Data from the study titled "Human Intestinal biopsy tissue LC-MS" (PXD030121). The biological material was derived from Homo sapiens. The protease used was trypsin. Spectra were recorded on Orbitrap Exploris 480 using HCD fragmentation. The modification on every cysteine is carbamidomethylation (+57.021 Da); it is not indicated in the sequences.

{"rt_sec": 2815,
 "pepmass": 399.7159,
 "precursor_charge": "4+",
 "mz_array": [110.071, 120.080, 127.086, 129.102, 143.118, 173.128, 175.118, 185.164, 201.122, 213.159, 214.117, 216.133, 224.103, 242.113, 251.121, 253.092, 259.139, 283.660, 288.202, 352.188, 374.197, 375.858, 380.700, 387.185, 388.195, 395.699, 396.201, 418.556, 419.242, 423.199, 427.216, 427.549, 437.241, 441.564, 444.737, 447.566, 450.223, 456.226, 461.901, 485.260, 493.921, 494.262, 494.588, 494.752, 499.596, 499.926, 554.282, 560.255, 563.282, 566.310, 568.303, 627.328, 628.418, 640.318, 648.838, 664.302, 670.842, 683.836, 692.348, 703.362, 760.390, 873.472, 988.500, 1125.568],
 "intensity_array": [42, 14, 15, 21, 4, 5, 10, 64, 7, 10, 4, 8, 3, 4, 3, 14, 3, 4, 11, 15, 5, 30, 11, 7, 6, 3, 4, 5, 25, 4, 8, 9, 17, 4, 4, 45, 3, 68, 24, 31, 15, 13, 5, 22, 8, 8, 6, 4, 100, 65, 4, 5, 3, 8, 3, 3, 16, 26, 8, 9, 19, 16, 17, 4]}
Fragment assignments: y1 +R (175.118), y2 +L (288.202), y3 +M (419.242), y4 +F (566.310), y4++ (283.660), y5 +H (703.362), y5++ (352.188), y6 +G (760.390), y6++ (380.700), y7 +L (873.472), y7++ (437.241), y8 +D (988.500), y8++ (494.752), y9 +H (1125.568), y9++ (563.282), y9+++ (375.858), y10++ +K(+43.01) (648.838), y11++ +S (692.348), y11+++ (461.901), y12+++ +I (499.596), b2 +VI (213.159), y9-H2O++ (554.282), y10-NH3++ (640.318), y11-NH3++ (683.836), a2 (185.164), internal IS-CO (173.128), internal IS (201.122), internal HD (253.092), internal SK(+43.01) (259.139), internal SK(+43.01)H (396.201), internal HDLG (423.199), immonium H (110.071), immonium F (120.080)
Proposed peptide: VISK(+43.01)HDLGHFMLR
Probability correct: 85%
Could also be: other [15%]
PTMs: carbamylation on K4
Formula: C71H114N22O18S
Mass error: -3.6 ppm
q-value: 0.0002
From protein: Flavin reductase (NADPH) (BLVRB, P30043)
Residues: 175-187
Organism: Homo sapiens
Residues whose order the peaks leave open: none